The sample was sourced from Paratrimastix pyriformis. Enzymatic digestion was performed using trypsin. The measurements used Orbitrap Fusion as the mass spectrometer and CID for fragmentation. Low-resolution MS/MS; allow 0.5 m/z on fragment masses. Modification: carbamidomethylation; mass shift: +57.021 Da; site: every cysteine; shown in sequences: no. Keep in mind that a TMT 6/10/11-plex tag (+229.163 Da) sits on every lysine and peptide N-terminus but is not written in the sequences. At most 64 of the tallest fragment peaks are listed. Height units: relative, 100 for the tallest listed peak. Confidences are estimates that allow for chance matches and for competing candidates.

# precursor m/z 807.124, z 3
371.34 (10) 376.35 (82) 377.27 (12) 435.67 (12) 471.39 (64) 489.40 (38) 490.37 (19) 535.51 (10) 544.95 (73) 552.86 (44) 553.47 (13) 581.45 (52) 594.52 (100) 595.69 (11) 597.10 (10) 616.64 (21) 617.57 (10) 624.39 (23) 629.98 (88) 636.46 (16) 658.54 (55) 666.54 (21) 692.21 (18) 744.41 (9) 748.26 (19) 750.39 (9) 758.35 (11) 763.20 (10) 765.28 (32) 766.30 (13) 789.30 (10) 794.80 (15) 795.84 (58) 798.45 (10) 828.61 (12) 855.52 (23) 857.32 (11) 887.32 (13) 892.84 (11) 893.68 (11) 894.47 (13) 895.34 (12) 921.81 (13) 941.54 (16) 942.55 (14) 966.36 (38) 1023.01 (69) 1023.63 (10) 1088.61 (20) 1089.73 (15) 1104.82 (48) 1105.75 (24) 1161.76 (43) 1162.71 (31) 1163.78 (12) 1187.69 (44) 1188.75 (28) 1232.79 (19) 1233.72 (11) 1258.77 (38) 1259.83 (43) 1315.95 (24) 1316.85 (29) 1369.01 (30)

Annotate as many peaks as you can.
376.35 = y1 +K; 489.40 = y2 +L; 636.46 = y3 +F; 894.47 = y5 +EE; 1104.82 = y7 +PL; 552.86 = y7(2+); 1161.76 = y8 +G; 581.45 = y8(2+); 1232.79 = y9 +A; 666.54 = y10(2+) +V; 941.54 = b7; 1088.61 = b8 +F; 1187.69 = b9 +V; 594.52 = b9(2+); 1258.77 = b10 +A; 629.98 = b10(2+); 658.54 = b11(2+) +G; 892.84 = b15(2+); 966.36 = b16(2+) +F; 1023.01 = b17(2+) +L; 471.39 = y2-H2O; 377.27 = y1 iso1; 1089.73 = b8 iso1; 1105.75 = y7 iso1; 1162.71 = y8 iso1; 1188.75 = b9 iso1; 1233.72 = y9 iso1

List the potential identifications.
LTPAEEAFVAGPLEEFLK
Match confidence: almost certain
Lower-ranked matches: -

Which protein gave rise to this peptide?
Desumoylating isopeptidase 1 (PAPYR_4637, A0ABQ8UJD4), residues 248 to 265.

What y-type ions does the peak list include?
y1, y2, y3, y5, y7, y8, y9 and y10.

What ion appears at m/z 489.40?
m/z 489.40: y2, the last 2 residues (LK), charge 1+.